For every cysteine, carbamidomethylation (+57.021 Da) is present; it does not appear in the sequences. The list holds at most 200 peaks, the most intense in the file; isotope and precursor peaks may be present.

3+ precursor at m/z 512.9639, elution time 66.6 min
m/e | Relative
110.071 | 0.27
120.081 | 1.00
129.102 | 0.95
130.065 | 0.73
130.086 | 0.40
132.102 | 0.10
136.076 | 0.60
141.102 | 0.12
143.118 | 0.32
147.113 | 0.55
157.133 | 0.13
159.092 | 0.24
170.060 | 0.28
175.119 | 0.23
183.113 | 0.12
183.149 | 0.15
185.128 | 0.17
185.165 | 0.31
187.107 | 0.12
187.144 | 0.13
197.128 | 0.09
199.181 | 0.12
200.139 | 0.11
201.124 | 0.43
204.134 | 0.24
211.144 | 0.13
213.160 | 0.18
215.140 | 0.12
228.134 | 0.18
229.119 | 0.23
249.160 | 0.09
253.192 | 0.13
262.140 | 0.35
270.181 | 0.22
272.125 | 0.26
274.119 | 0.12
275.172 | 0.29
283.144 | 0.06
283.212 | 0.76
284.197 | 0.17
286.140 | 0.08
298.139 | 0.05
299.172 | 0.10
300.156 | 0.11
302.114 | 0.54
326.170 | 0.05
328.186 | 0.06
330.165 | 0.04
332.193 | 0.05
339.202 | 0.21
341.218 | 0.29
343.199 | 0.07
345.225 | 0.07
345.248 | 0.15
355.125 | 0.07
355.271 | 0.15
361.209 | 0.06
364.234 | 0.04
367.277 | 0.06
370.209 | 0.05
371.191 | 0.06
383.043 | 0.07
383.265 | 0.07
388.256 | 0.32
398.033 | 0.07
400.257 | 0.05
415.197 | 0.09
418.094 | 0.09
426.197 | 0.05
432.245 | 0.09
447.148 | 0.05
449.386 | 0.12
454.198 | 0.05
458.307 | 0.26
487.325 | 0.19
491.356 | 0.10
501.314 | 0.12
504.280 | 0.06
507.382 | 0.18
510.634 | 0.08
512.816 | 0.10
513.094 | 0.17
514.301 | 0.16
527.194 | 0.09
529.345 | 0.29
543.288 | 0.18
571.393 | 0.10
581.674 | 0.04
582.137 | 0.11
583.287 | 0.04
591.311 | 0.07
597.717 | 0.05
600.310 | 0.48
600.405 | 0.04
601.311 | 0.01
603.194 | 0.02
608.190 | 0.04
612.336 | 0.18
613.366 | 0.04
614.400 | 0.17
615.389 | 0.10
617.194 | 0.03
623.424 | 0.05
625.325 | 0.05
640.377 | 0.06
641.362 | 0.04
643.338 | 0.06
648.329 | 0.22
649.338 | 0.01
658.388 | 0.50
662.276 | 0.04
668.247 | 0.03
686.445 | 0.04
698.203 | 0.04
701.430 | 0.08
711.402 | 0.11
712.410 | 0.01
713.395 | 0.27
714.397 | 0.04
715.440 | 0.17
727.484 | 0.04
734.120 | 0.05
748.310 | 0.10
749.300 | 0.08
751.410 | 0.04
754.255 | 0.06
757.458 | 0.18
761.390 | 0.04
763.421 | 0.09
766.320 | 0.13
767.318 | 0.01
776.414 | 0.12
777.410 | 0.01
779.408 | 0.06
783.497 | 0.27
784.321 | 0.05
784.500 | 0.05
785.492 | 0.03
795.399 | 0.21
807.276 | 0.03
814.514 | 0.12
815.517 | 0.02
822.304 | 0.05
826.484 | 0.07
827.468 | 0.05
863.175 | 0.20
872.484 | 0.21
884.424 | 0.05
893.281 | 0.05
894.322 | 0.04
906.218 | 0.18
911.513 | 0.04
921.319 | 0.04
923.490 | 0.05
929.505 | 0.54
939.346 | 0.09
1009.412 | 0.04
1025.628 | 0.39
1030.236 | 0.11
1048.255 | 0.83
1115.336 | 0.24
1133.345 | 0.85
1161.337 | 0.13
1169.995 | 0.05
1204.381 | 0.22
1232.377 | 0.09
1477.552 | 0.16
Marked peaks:
y(1) +K: 147.113
y(2) +G: 204.134
y(3) +A: 275.172
y(4) +G: 332.193
y(6) +PN: 543.288
y(7) +G: 600.310
y(8) +L: 713.395
y(9) +L: 826.484
b(4): 299.172
b(7) +ELA: 612.336
b(8) +V: 711.402
y(1)-H2O: 129.102
y(1)-NH3: 130.086
y(2)-NH3: 187.107
y(7)-NH3: 583.287
a(2): 143.118
y(7)+i: 601.311
b(8)+i: 712.410
y(8)+i: 714.397
Interpretation: VAAGELAVLLGPNGAGK [0.90]
Modified residues: none
Chemical formula: C68H117N19O21
Theoretical neutral mass: 1535.8671 Da
Mass error: +1.8 ppm
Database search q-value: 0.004
Observed mass: 1535.870 Da
Specificity: one end was not made by the enzyme

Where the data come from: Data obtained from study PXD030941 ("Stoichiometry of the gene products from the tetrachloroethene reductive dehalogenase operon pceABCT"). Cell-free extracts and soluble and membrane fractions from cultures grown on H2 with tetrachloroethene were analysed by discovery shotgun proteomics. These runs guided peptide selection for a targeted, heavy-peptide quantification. Cleavage enzyme: trypsin. Tandem mass spectra were obtained on Orbitrap Exploris 480.